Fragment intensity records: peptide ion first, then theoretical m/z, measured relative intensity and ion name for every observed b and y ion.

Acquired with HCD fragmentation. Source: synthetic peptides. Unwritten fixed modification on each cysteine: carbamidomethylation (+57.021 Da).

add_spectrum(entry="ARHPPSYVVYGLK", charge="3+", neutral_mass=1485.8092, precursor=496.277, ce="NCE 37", ions=[
    (147.113, 36, "y1"),
    (159.113, 1, "y3 2+"),
    (183.106, 5, "b3 2+"),
    (228.146, 57, "b2"),
    (231.632, 8, "b4 2+"),
    (260.197, 12, "y2"),
    (280.159, 5, "b5 2+"),
    (317.218, 28, "y3"),
    (323.675, 23, "b6 2+"),
    (365.204, 100, "b3"),
    (405.206, 29, "b7 2+"),
    (421.245, 1, "y7 2+"),
    (454.741, 35, "b8 2+"),
    (462.257, 10, "b4"),
    (480.282, 45, "y4"),
    (504.275, 10, "b9 2+"),
    (513.287, 5, "y9 2+"),
    (559.310, 1, "b5"),
    (561.813, 5, "y10 2+"),
    (579.350, 27, "y5"),
    (585.806, 1, "b10 2+"),
    (614.317, 1, "b11 2+"),
    (630.343, 1, "y11 2+"),
    (646.342, 6, "b6"),
    (678.419, 14, "y6"),
    (708.393, 1, "y12 2+"),
    (809.405, 18, "b7"),
    (841.482, 8, "y7"),
    (908.474, 12, "b8"),
    (928.514, 11, "y8"),
    (1007.542, 6, "b9"),
    (1025.567, 8, "y9"),
    (1122.619, 1, "y10"),
    (1227.627, 3, "b11")
])

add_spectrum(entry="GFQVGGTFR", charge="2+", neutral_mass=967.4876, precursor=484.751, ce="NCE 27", ions=[
    (175.119, 17, "y1"),
    (205.097, 20, "b2"),
    (322.187, 5, "y2"),
    (333.156, 37, "b3"),
    (382.706, 5, "y7 2+"),
    (423.235, 3, "y3"),
    (432.224, 3, "b4"),
    (456.240, 1, "y8 2+"),
    (480.257, 14, "y4"),
    (537.278, 100, "y5"),
    (636.346, 69, "y6"),
    (764.405, 23, "y7")
])

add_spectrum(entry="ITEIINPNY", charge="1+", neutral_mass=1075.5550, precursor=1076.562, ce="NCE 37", ions=[
    (182.081, 4, "y1"),
    (215.139, 42, "b2"),
    (296.124, 22, "y2"),
    (344.182, 100, "b3"),
    (393.177, 42, "y3"),
    (457.266, 24, "b4"),
    (507.220, 2, "y4"),
    (570.350, 1, "b5")
])

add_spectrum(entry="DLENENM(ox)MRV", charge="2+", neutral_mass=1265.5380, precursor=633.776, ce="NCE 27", ions=[
    (229.118, 83, "b2"),
    (274.187, 30, "y2"),
    (358.161, 22, "b3"),
    (405.228, 32, "y3"),
    (455.199, 8, "y7 2+"),
    (519.721, 24, "y8 2+"),
    (552.263, 10, "y4"),
    (576.263, 8, "y9 2+"),
    (601.246, 7, "b5"),
    (666.306, 61, "y5"),
    (795.349, 41, "y6"),
    (909.392, 100, "y7"),
    (1038.434, 83, "y8")
])

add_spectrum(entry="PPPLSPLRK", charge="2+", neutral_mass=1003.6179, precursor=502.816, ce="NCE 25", ions=[
    (147.113, 2, "y1"),
    (195.113, 11, "b2"),
    (405.250, 1, "b4"),
    (405.763, 32, "y7 2+"),
    (416.298, 1, "y3"),
    (429.763, 3, "b8 2+"),
    (454.290, 100, "y8 2+"),
    (492.282, 1, "b5"),
    (513.351, 3, "y4"),
    (600.383, 5, "y5"),
    (702.419, 1, "b7"),
    (713.467, 2, "y6"),
    (810.520, 32, "y7"),
    (907.572, 6, "y8")
])

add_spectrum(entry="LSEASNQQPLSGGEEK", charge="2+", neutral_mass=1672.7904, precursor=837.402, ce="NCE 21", ions=[
    (147.113, 6, "y1"),
    (201.123, 4, "b2"),
    (276.155, 5, "y2"),
    (330.166, 4, "b3"),
    (401.203, 12, "b4"),
    (405.198, 3, "y3"),
    (462.219, 4, "y4"),
    (488.235, 6, "b5"),
    (519.241, 17, "y5"),
    (602.278, 5, "b6"),
    (606.273, 25, "y6"),
    (637.305, 2, "y12 2+"),
    (672.823, 7, "y13 2+"),
    (719.357, 3, "y7"),
    (730.337, 13, "b7"),
    (737.344, 18, "y14 2+"),
    (780.860, 9, "y15 2+"),
    (816.410, 100, "y8"),
    (858.395, 33, "b8"),
    (944.468, 24, "y9"),
    (955.448, 3, "b9"),
    (1068.532, 9, "b10"),
    (1072.527, 10, "y10"),
    (1155.564, 5, "b11"),
    (1186.570, 11, "y11"),
    (1273.602, 14, "y12"),
    (1344.639, 9, "y13"),
    (1527.692, 4, "b15")
])

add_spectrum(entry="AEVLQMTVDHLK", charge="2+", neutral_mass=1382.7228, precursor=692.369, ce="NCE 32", ions=[
    (147.113, 6, "y1"),
    (201.087, 100, "b2"),
    (260.197, 6, "y2"),
    (300.155, 79, "b3"),
    (356.703, 1, "y6 2+"),
    (397.256, 24, "y3"),
    (413.239, 12, "b4"),
    (422.223, 1, "y7 2+"),
    (486.253, 4, "y8 2+"),
    (512.283, 16, "y4"),
    (541.298, 4, "b5"),
    (542.795, 9, "y9 2+"),
    (562.774, 1, "b10 2+"),
    (592.329, 6, "y10 2+"),
    (611.351, 10, "y5"),
    (656.850, 1, "y11 2+"),
    (672.339, 2, "b6"),
    (712.399, 28, "y6"),
    (773.386, 1, "b7"),
    (843.439, 48, "y7"),
    (872.455, 1, "b8"),
    (971.498, 29, "y8"),
    (987.482, 1, "b9"),
    (1084.582, 26, "y9"),
    (1124.541, 1, "b10"),
    (1183.650, 7, "y10"),
    (1237.625, 1, "b11"),
    (1312.693, 1, "y11")
])

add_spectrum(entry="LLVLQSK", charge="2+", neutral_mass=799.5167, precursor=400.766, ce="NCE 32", ions=[
    (147.113, 8, "y1"),
    (227.175, 46, "b2"),
    (234.145, 49, "y2"),
    (287.682, 1, "y5 2+"),
    (326.244, 6, "b3"),
    (362.203, 38, "y3"),
    (439.328, 1, "b4"),
    (475.287, 62, "y4"),
    (574.356, 100, "y5"),
    (687.440, 27, "y6")
])

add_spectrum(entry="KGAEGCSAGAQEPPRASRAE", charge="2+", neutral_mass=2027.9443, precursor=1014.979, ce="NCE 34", ions=[
    (386.203, 8, "b4"),
    (443.225, 6, "b5"),
    (462.231, 9, "y4"),
    (533.268, 12, "y5"),
    (603.255, 5, "b6"),
    (634.821, 6, "y12 2+"),
    (670.339, 5, "y13 2+"),
    (690.288, 4, "b7"),
    (713.855, 6, "y14 2+"),
    (761.325, 9, "b8"),
    (822.381, 72, "y16 2+"),
    (883.474, 100, "y8"),
    (886.903, 7, "y17 2+"),
    (889.383, 11, "b10"),
    (905.934, 18, "b18 2+"),
    (922.421, 8, "y18 2+"),
    (941.453, 15, "b19 2+"),
    (950.932, 49, "y19 2+"),
    (1012.517, 5, "y9"),
    (1017.442, 10, "b11"),
    (1146.484, 56, "b12"),
    (1211.613, 5, "y11")
])

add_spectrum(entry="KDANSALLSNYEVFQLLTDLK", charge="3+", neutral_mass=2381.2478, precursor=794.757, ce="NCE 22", ions=[
    (147.113, 31, "y1"),
    (244.129, 1, "b2"),
    (260.197, 20, "y2"),
    (315.166, 3, "b3"),
    (350.685, 3, "b7 2+"),
    (375.224, 41, "y3"),
    (407.227, 9, "b8 2+"),
    (415.753, 6, "y7 2+"),
    (429.209, 3, "b4"),
    (450.743, 5, "b9 2+"),
    (476.271, 98, "y4"),
    (489.287, 28, "y8 2+"),
    (507.764, 8, "b10 2+"),
    (516.241, 3, "b5"),
    (538.821, 16, "y9 2+"),
    (587.278, 13, "b6"),
    (589.296, 23, "b11 2+"),
    (589.356, 33, "y5"),
    (603.342, 5, "y10 2+"),
    (653.817, 54, "b12 2+"),
    (684.874, 12, "y11 2+"),
    (700.362, 35, "b7"),
    (702.440, 44, "y6"),
    (703.352, 37, "b13 2+"),
    (741.896, 3, "y12 2+"),
    (776.886, 15, "b14 2+"),
    (785.412, 11, "y13 2+"),
    (813.446, 41, "b8"),
    (830.498, 45, "y7"),
    (840.915, 29, "b15 2+"),
    (897.457, 42, "b16 2+"),
    (900.479, 13, "b9"),
    (953.999, 18, "b17 2+"),
    (977.567, 100, "y8"),
    (1004.523, 8, "b18 2+"),
    (1014.521, 24, "b10"),
    (1062.036, 12, "b19 2+"),
    (1076.635, 48, "y9"),
    (1118.578, 4, "b20 2+"),
    (1177.585, 9, "b11"),
    (1205.678, 34, "y10"),
    (1306.627, 20, "b12"),
    (1368.741, 8, "y11"),
    (1405.696, 13, "b13"),
    (1482.784, 3, "y12"),
    (1552.764, 3, "b14"),
    (1569.816, 3, "y13")
])

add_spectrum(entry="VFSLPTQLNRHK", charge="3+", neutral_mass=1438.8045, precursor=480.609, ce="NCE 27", ions=[
    (147.113, 2, "y1"),
    (247.144, 12, "b2"),
    (284.172, 1, "y2"),
    (334.176, 3, "b3"),
    (398.233, 1, "y6 2+"),
    (440.273, 1, "y3"),
    (448.757, 1, "y7 2+"),
    (497.283, 67, "y8 2+"),
    (553.825, 10, "y9 2+"),
    (554.316, 7, "y4"),
    (597.341, 100, "y10 2+"),
    (667.400, 3, "y5"),
    (670.875, 45, "y11 2+"),
    (795.458, 2, "y6"),
    (896.506, 2, "y7"),
    (993.559, 10, "y8")
])

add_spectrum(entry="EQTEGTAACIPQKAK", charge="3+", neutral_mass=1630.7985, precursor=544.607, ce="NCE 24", ions=[
    (147.113, 6, "y1"),
    (218.150, 3, "y2"),
    (258.108, 12, "b2"),
    (286.182, 6, "y5 2+"),
    (342.724, 2, "y6 2+"),
    (359.156, 3, "b3"),
    (422.739, 4, "y7 2+"),
    (458.258, 8, "y8 2+"),
    (493.776, 18, "y9 2+"),
    (571.356, 26, "y5"),
    (572.811, 92, "y11 2+"),
    (637.332, 50, "y12 2+"),
    (646.268, 5, "b6"),
    (684.440, 4, "y6"),
    (687.856, 100, "y13 2+"),
    (743.354, 6, "b14 2+"),
    (844.471, 4, "y7"),
    (915.508, 3, "y8")
])

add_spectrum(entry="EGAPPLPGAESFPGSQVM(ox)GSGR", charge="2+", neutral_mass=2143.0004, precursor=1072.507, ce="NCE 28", ions=[
    (175.119, 1, "y1"),
    (187.071, 1, "b2"),
    (232.140, 1, "y2"),
    (258.108, 2, "b3"),
    (319.172, 1, "y3"),
    (355.161, 5, "b4"),
    (376.194, 2, "y4"),
    (452.214, 2, "b5"),
    (523.229, 2, "y5"),
    (565.298, 16, "b6"),
    (622.298, 2, "y6"),
    (662.351, 3, "b7"),
    (719.372, 1, "b8"),
    (750.356, 1, "y7"),
    (790.362, 15, "y16 2+"),
    (837.388, 1, "y8"),
    (846.904, 1, "y17 2+"),
    (894.410, 1, "y9"),
    (895.431, 2, "y18 2+"),
    (919.452, 1, "b10"),
    (943.957, 100, "y19 2+"),
    (979.475, 2, "y20 2+"),
    (991.463, 19, "y10"),
    (1006.484, 1, "b11"),
    (1138.531, 3, "y11"),
    (1153.552, 3, "b12"),
    (1225.563, 5, "y12"),
    (1354.606, 3, "y13"),
    (1425.643, 1, "y14"),
    (1482.664, 2, "y15"),
    (1579.717, 32, "y16"),
    (1692.801, 1, "y17"),
    (1789.854, 3, "y18")
])